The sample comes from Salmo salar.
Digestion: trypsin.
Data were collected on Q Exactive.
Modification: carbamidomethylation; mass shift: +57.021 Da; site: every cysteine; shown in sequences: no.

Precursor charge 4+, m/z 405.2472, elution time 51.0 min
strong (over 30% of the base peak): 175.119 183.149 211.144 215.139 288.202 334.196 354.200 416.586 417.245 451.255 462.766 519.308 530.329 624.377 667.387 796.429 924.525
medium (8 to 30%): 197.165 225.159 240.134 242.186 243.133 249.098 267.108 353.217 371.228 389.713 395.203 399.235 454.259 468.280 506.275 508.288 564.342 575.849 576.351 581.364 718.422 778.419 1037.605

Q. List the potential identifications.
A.
  KLEPLIKEHIELR, secure

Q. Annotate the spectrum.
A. y1 (175.12) | y2 (288.20) | y3 (417.25) | y4 (530.33) | y5 (667.39) | y5^2+ (334.20) | y6 (796.43) | y7 (924.53) | y7^2+ (462.77) | y8 (1037.61) | y8^2+ (519.31) | y9^2+ (575.85) | y10^2+ (624.38) | y10^3+ (416.59) | b2 (242.19) | b3 (371.23) | b4 (468.28) | b5 (581.36) | y3-18 (399.24) | y6-18 (778.42) | y6-18^2+ (389.71) | b2-17 (225.16) | b3-18 (353.22) | b3-17 (354.20) | b4-17 (451.26) | b5-17 (564.34) | int(PL-28) (183.15) | int(PL) (211.14) | int(LE-28) (215.14) | int(LE) (243.13) | int(EH-18) (249.10) | int(EH) (267.11) | int(KEH) (395.20) | int(IKEH) (508.29) | int(PLIKEH) (718.42) | y9^2+ iso1 (576.35)

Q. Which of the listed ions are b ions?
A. b2, b3, b4 and b5.

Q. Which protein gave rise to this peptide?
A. Apolipoprotein A-I isoform X1 (LOC100136573, A0A1S3NQ06), residues 138 to 150; the same sequence is also encoded elsewhere (other genes: 1).

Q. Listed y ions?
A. y1, y2, y3, y4, y5, y6, y7, y8, y9 and y10.